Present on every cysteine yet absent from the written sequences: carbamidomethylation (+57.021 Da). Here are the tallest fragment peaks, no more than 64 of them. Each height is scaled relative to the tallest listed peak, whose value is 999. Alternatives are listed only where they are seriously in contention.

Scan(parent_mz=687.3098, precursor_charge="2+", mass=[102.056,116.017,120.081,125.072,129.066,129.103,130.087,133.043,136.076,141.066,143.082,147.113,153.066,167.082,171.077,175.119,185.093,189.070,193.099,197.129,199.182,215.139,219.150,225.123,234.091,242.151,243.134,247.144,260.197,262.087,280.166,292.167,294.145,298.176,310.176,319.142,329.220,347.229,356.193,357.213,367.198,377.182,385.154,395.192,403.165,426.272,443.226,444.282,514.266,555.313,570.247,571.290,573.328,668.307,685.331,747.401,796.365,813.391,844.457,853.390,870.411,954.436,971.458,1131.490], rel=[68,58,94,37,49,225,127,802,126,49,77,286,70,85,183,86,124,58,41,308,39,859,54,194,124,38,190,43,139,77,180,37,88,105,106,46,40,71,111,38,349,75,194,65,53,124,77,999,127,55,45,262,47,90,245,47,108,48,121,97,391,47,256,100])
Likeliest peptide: ELCTGQNGFGYK 99%
Modifications: only the fixed ones | Elemental formula: C59H88N16O20S | Precursor mass error: -2.3 ppm | Matched intensity: 60% | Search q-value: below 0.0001 | Protein match: Peptidyl-prolyl cis-trans isomerase, mitochondrial (csr-1, P10255) | Location: 93-104 | Protein's organism: Neurospora crassa | Observed mass: 1372.605 Da
Marked peaks:
- a1, 102.06
- Imm-F, 120.08
- y1-H2O, 129.10
- y1-NH3, 130.09
- Imm-C(cam), 133.04
- Imm-Y, 136.08
- y1, 147.11
- a2, 215.14
- b2-H2O, 225.12
- internal-CT-CO, 234.09
- b2, 243.13
- internal-CT, 262.09
- y2-H2O, 292.17
- y2, 310.18
- internal-NGF, 319.14
- y3, 367.20
- b3-H2O, 385.15
- b3, 403.17
- y4, 514.27
- y5, 571.29
- y6-NH3, 668.31
- y6, 685.33
- y7-NH3, 796.37
- y7, 813.39
- y8-NH3, 853.39
- y8, 870.41
- y9-NH3, 954.44
- y9, 971.46
- y10, 1131.49

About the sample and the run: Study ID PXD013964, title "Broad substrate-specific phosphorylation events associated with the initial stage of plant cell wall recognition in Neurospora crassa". This sample is of Neurospora crassa origin. Sample conditions: strain: FGSC 2489; genotype: wild type; medium: Vogel's salts, pre-grown on 2% sucrose; treatment: D-galacturonic acid + L-rhamnose; dose: 1 mM each; time: 2 minute. The peptides come from proteins digested with trypsin. Spectra from Q Exactive.